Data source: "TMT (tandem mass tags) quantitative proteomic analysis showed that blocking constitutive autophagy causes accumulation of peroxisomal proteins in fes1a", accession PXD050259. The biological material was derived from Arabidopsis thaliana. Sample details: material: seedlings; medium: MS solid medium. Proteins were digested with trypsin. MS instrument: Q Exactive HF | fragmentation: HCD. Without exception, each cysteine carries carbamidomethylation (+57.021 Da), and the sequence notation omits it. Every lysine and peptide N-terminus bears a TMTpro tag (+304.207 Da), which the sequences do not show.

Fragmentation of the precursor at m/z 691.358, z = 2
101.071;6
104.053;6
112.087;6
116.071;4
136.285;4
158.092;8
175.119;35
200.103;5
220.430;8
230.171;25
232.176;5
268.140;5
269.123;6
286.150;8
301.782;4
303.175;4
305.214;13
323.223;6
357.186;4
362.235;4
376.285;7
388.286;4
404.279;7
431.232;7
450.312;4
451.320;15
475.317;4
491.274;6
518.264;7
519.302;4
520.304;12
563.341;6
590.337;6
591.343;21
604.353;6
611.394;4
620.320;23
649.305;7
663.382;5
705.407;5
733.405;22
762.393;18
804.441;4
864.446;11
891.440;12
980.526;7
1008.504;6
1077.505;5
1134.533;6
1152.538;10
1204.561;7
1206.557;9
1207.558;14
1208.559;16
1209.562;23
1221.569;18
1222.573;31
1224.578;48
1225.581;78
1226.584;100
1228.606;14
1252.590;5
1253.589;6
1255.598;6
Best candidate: GEEIMSGAQR (confidence 99%)
Modified residues: only the fixed ones
Elemental formula: C50[13C]7H97N15[15N]2O20S
Calculated monoisotopic mass: 1380.6992 Da
Explained intensity: 27%
Cleavages seen: 9 of 9
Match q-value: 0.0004
Residues whose order the peaks leave open: none
Assignments:
101.071;6 imm. Q
104.053;6 imm. M
112.087;6 imm. R-17
116.071;4 n/a
136.285;4 n/a
158.092;8 y_1-17
175.119;35 y_1
200.103;5 n/a
220.430;8 n/a
230.171;25 n/a
232.176;5 n/a
268.140;5 n/a
269.123;6 n/a
286.150;8 y_2-17
301.782;4 n/a
303.175;4 y_2
305.214;13 tag ion
323.223;6 n/a
357.186;4 y_3-17
362.235;4 b_1
376.285;7 n/a
388.286;4 n/a
404.279;7 n/a
431.232;7 y_4
450.312;4 n/a
451.320;15 n/a
475.317;4 n/a
491.274;6 b_2
518.264;7 y_5
519.302;4 n/a
520.304;12 n/a
563.341;6 n/a
590.337;6 n/a
591.343;21 n/a
604.353;6 n/a
611.394;4 n/a
620.320;23 b_3
649.305;7 y_6
663.382;5 n/a
705.407;5 a_4
733.405;22 b_4
762.393;18 y_7
804.441;4 n/a
864.446;11 b_5
891.440;12 y_8
980.526;7 n/a
1008.504;6 b_7
1077.505;5 n/a
1134.533;6 n/a
1152.538;10 n/a
1204.561;7 n/a
1206.557;9 n/a
1207.558;14 n/a
1208.559;16 n/a
1209.562;23 n/a
1221.569;18 n/a
1222.573;31 n/a
1224.578;48 n/a
1225.581;78 n/a
1226.584;100 n/a
1228.606;14 n/a
1252.590;5 n/a
1253.589;6 n/a
1255.598;6 n/a